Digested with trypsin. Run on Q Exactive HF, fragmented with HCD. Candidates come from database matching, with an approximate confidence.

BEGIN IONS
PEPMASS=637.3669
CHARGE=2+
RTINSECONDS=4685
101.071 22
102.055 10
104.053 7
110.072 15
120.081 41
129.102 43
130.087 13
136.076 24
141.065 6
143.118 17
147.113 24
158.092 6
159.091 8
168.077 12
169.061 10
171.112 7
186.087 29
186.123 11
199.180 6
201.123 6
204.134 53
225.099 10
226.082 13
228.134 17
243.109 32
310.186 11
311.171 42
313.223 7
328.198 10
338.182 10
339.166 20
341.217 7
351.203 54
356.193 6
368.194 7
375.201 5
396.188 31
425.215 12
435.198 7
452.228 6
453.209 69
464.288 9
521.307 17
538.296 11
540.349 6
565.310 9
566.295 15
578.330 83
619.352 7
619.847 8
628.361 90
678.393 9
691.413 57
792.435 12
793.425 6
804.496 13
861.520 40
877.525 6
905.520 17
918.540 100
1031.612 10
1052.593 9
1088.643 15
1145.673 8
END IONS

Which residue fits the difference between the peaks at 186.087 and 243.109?
A gap of 57.022 fits glycine (G), residue mass 57.021.

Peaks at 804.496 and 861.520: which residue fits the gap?
A gap of 57.024 fits glycine (G), residue mass 57.021.

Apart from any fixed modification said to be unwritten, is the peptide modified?
Negative.

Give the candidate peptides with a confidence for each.
QGGLGGLLGGLFGK 0.99

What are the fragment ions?
147.113 y1+
204.134 y2+
351.203 y3+
464.288 y4+
521.307 y5+
578.330 y6+
691.413 y7+
804.496 y8+
861.520 y9+
918.540 y10+
1088.643 y12+
1145.673 y13+
186.087 b2+
243.109 b3+
356.193 b4+
129.102 y1-H2O+
130.087 y1-NH3+
186.123 y2-H2O+
168.077 b2-H2O+
169.061 b2-NH3+
225.099 b3-H2O+
226.082 b3-NH3+
338.182 b4-H2O+
339.166 b4-NH3+
396.188 b5-NH3+
452.228 b6-H2O+
453.209 b6-NH3+
565.310 b7-H2O+
566.295 b7-NH3+
678.393 b8-H2O+
792.435 b10-H2O+
793.425 b10-NH3+
905.520 b11-H2O+
1052.593 b12-H2O+
101.071 a1+
158.092 a2+
328.198 a4+
628.361 prec-H2O++
143.118 internal GL-CO
171.112 internal GL
228.134 internal GGL
341.217 internal LGGL
375.201 internal GGLF
120.081 F immonium

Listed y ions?
y1, y2, y3, y4, y5, y6, y7, y8, y9, y10, y12 and y13.

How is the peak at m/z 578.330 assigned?
The ion y6+ accounts for m/z 578.330: the last 6 residues (GGLFGK), charge 1+.

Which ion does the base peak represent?
At m/z 918.540 the ion is y10+, which denotes the last 10 residues (GGLLGGLFGK), charge 1+.